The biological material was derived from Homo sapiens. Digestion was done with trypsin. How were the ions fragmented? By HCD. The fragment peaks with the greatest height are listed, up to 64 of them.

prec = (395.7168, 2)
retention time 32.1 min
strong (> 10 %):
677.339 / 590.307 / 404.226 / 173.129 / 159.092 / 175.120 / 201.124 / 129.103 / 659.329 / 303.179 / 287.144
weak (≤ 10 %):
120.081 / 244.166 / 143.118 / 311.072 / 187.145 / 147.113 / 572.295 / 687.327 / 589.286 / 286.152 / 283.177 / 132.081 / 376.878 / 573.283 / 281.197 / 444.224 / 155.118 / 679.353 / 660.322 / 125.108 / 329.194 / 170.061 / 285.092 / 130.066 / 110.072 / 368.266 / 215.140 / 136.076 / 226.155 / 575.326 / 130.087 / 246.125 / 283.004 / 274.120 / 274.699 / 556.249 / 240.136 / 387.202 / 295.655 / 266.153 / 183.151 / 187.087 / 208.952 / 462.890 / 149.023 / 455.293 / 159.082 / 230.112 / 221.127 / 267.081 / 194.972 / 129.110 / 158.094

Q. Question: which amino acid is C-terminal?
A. Arginine (R).

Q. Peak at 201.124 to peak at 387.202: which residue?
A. Measured gap 186.078 versus residue mass 186.079: a match to tryptophan (W).

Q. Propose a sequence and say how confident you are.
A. LSWTQR 98%

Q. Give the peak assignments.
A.
m/z 677.339: y5
m/z 590.307: y4
m/z 404.226: y3
m/z 173.129: a2
m/z 159.092: imm(W)
m/z 175.120: y1
m/z 201.124: b2
m/z 659.329: y5-H2O
m/z 303.179: y2
m/z 287.144: y4-NH3 2+
m/z 572.295: y4-H2O
m/z 286.152: y2-NH3
m/z 573.283: y4-NH3
m/z 246.125: SW-CO internal
m/z 274.120: SW internal
m/z 387.202: b3
m/z 295.655: y4 2+
m/z 230.112: TQ internal
m/z 158.094: y1-NH3

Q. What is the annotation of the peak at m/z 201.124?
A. The peak at m/z 201.124 is the ion b2, which here means the first 2 residues (LS), charge 1+.